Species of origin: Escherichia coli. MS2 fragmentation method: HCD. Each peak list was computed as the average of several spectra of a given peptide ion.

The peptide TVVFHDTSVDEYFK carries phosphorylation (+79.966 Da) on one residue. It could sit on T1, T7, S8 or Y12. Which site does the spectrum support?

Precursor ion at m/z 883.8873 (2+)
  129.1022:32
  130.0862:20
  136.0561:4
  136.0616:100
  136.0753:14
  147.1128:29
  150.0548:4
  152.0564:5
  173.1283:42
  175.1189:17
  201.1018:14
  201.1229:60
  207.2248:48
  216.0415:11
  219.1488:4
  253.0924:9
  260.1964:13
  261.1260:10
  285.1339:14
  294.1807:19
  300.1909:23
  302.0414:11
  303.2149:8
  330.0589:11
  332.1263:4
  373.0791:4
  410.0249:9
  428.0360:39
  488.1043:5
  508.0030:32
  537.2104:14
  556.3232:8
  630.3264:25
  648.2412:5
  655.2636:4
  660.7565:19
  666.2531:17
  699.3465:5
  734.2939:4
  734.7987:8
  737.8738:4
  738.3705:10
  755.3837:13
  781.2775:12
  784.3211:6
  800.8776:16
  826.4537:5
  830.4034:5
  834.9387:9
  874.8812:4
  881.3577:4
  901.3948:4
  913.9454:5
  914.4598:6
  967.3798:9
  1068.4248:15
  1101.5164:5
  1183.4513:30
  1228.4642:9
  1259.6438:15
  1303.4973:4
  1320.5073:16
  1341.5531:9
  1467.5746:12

TVVFHDTSVDEY(ph)FK, modified at Y12. Ion evidence (y3 at 537.2104, y4 at 666.2531 and y5 at 781.2775) fits Y12, not S8. The assignment to Y12 agrees with y3 at 537.2104, y4 at 666.2531 and y5 at 781.2775, while the assignment to T7 does not. When tested against b2 at 201.1229, b3 at 300.1909 and y9 at 1183.4513, the placement at Y12 holds and the placement at T1 does not.

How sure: very strong
Annotation: 129.10 y1-H2O; 130.09 y1-NH3; 136.08 imm(Y); 147.11 y1; 173.13 a2; 201.12 b2; 216.04 imm(Y(ph)); 294.18 y2; 300.19 b3; 488.10 int DEY(ph); 537.21 y3; 648.24 y4-H2O; 660.76 y10++; 666.25 y4; 699.35 b6; 734.29 y11++; 781.28 y5; 874.88 precursor-H2O++; 967.38 y7; 1068.42 y8; 1101.52 b10; 1183.45 y9; 1303.50 y10-NH3; 1320.51 y10; 1467.57 y11